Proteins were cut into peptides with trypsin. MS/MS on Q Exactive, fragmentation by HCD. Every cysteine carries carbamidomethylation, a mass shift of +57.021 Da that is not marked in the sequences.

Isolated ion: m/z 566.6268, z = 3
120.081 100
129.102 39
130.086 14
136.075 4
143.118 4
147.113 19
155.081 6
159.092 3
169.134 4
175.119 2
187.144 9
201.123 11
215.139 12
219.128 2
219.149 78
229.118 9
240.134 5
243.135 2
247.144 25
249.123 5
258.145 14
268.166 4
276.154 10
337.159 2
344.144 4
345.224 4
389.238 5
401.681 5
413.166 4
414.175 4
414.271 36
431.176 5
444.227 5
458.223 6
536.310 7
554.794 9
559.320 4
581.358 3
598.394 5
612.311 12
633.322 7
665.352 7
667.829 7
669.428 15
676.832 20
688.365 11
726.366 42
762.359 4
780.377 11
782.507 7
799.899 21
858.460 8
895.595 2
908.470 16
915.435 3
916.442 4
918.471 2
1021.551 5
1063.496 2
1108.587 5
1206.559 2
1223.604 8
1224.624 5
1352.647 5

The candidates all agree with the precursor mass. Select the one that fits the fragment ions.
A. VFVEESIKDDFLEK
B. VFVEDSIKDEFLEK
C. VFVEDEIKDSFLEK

Best fit: B

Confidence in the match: 0.99
Identified fragments: 120.081 Imm-F, 129.102 y1-H2O, 130.086 y1-NH3, 147.113 y1, 201.123 internal-SI, 215.139 internal-LE-CO, 219.149 a2, 229.118 internal-VE, 243.135 internal-LE, 247.144 b2, 258.145 y2-H2O, 276.154 y2, 344.144 internal-VED, 389.238 y3, 431.176 internal-VEDS, 536.310 y4, 554.794 y9^2, 612.311 y10^2, 665.352 y5, 667.829 y11-H2O^2, 676.832 y11^2, 726.366 y12^2, 762.359 y6-H2O, 780.377 y6, 799.899 y13^2, 908.470 y7, 1021.551 y8, 1108.587 y9, 1223.604 y10, 1352.647 y11